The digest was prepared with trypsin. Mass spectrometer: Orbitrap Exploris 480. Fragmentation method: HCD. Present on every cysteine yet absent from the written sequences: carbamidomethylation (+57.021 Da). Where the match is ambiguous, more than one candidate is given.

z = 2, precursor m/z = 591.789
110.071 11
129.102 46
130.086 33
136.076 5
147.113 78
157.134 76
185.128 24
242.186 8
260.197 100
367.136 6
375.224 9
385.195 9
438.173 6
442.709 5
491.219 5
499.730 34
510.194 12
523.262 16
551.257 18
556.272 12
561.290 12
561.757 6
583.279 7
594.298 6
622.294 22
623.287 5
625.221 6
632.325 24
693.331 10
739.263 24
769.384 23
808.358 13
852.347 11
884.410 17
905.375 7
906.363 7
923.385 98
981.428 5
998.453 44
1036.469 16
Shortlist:
1. AINDHAADDIK (very high)
Modified residues: none
Chemical formula: C49H79N15O19
Intensity explained: 92%
Backbone bonds with an ion: 10 of 10
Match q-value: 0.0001
Organism: Streptomyces albidoflavus
Precursor neutral mass: 1181.563 Da
Order not shown by the fragments: none
Interpreted peaks: 110.071 (Imm-H), 129.102 (y1-18), 130.086 (y1-17), 147.113 (y1), 157.134 (a2), 185.128 (b2), 242.186 (y2-18), 260.197 (y2), 367.136 (int. NDH), 375.224 (y3), 385.195 (y7(2+)), 438.173 (int. NDHA), 442.709 (y8(2+)), 491.219 (y9-17(2+)), 499.730 (y9(2+)), 523.262 (a5), 551.257 (b5), 556.272 (y10(2+)), 561.290 (y5), 583.279 (parent-17(2+)), 594.298 (a6), 622.294 (b6), 632.325 (y6), 693.331 (b7), 769.384 (y7), 808.358 (b8), 884.410 (y8), 905.375 (b9-18), 906.363 (b9-17), 923.385 (b9), 981.428 (y9-17), 998.453 (y9), 1036.469 (b10)